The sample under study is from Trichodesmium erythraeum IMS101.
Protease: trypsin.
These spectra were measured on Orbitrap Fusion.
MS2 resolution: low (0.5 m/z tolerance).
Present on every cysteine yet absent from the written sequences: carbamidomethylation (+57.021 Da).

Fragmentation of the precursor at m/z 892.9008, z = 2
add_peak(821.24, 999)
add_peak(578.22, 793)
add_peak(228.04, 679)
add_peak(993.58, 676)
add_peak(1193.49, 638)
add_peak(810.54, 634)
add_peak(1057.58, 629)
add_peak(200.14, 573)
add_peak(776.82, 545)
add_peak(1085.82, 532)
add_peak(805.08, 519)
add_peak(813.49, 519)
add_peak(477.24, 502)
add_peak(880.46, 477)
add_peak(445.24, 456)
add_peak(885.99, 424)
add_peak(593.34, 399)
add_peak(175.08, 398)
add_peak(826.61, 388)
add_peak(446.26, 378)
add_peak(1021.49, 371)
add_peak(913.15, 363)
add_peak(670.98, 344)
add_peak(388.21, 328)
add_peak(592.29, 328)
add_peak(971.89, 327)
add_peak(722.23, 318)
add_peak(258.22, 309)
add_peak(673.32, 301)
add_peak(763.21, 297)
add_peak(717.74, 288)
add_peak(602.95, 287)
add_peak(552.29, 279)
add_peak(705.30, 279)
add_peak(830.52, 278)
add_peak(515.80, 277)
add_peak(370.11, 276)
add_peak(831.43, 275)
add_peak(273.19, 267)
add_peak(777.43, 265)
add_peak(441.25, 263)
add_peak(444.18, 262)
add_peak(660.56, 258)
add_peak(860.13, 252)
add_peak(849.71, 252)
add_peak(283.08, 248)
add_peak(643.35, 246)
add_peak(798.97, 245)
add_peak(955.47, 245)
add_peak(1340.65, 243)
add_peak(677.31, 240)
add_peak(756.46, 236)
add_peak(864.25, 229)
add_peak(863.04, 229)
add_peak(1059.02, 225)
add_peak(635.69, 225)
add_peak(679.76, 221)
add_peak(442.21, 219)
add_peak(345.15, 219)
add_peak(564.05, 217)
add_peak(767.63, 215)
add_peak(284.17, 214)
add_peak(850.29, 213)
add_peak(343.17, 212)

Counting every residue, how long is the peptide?
17 residues in total.

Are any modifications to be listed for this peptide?
No modification to report.

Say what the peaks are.
y4 (477.24), y5 (578.22), y6 (677.31), y10 (1021.49), y12 (1193.49), y13 (1340.65), y13(2+) (670.98), b2 (228.04), b4 (445.24), b5 (592.29), b8 (821.24), a2 (200.14)

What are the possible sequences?
* NLGCFGDGGMVVTSDQK (prob. 99%)

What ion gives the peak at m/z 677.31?
At m/z 677.31: y6, corresponding to the last 6 residues (VTSDQK), charge 1+.